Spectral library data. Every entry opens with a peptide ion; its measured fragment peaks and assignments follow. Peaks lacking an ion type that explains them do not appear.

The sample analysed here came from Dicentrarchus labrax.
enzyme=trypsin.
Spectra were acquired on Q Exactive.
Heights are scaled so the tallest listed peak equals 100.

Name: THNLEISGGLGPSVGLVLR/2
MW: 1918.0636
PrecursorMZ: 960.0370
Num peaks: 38
175.119 11 y1
211.119 9 a2
221.103 3 b2-H2O
228.134 9 int. NL
239.114 100 b2
252.109 6 int. HN
288.203 8 y2
335.146 7 b3-H2O
336.130 4 b3-NH3
353.157 55 b3
357.177 8 int. NLE
387.271 6 y3
438.245 10 a4
466.242 32 b4
557.377 14 y5
567.287 4 a5
577.276 7 b5-H2O
595.283 47 b5
690.356 5 b6-H2O
691.341 5 b6-NH3
708.368 19 b6
777.389 8 b7-H2O
795.398 9 b7
840.532 17 y8
897.552 44 y9
909.437 7 b9
1010.636 11 y10
1022.527 10 b10
1067.657 18 y11
1079.539 6 b11
1124.679 44 y12
1211.711 91 y13
1324.795 49 y14
1435.815 4 y15-H2O
1453.835 36 y15
1566.924 17 y16
1567.920 21 y16 iso1
1680.958 31 y17
Est. probability: 99%

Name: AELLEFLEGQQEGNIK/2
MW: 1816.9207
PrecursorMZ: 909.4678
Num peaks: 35
129.102 26 y1-H2O
130.086 17 y1-NH3
147.113 20 y1
173.093 17 a2
199.181 23 int. LL-CO
201.087 61 b2
215.139 12 int. EL-CO
227.176 14 int. LL
243.134 29 int. EL
249.123 9 int. EF-CO
260.197 16 y2
277.119 11 int. EF
301.115 8 int. EGN
314.171 100 b3
356.218 9 int. ELL
390.203 24 int. LEF
399.262 9 a4
427.256 16 b4
431.262 32 y4
503.287 8 int. LLEF
542.295 8 y5-H2O
556.297 9 b5
560.304 22 y5
671.336 8 y6-NH3
688.362 9 y6
703.365 8 b6
856.413 8 y8-NH3
873.443 69 y8
984.478 16 y9-H2O
1002.485 56 y9
1115.570 48 y10
1245.604 8 y11-NH3
1262.640 53 y11
1391.687 25 y12
1504.761 9 y13
Est. probability: 99%

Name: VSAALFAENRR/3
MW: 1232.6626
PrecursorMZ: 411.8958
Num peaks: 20
86.097 100 L/I immonium
87.056 6 N immonium
112.087 9 R-NH3 immonium
120.081 33 F immonium
158.092 7 y1-NH3
159.113 21 a2
169.097 6 b2-H2O
175.119 54 y1
187.108 13 b2
230.114 21 int. SAA
445.263 7 y3
453.252 23 y7^2
480.257 19 y8-NH3^2
488.770 18 y8^2
524.289 46 y9^2
557.278 8 y4-NH3
567.805 74 y10^2
628.314 15 y5-NH3
645.344 6 y5
775.384 23 y6-NH3
Est. probability: 99%